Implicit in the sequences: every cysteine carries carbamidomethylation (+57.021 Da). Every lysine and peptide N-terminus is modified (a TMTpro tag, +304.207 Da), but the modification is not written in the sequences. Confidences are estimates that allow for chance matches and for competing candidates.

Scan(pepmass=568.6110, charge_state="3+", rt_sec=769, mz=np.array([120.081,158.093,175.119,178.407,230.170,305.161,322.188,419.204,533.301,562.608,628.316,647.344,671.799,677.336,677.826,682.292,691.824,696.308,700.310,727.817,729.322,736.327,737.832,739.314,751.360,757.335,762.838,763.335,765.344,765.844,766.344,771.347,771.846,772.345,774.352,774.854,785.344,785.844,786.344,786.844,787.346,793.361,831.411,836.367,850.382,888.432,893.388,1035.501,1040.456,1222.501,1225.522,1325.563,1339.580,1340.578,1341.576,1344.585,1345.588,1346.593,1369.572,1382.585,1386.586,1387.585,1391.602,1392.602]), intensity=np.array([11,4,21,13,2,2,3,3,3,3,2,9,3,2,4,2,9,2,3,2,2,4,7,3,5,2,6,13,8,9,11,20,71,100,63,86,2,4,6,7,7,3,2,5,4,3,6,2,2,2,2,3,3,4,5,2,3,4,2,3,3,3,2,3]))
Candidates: no confident match

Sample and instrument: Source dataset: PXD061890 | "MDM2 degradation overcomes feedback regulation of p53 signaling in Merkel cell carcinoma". organism=Homo sapiens. Cells lysed in 8 M urea/EPPS, reduced (TCEP), alkylated (iodoacetamide), methanol-chloroform precipitated, trypsin digested, TMT labelled and fractionated; analysed on Orbitrap Fusion Lumos. The peptides come from proteins digested with trypsin. Mass spectrometer: Orbitrap Fusion Lumos. Fragmentation method: HCD.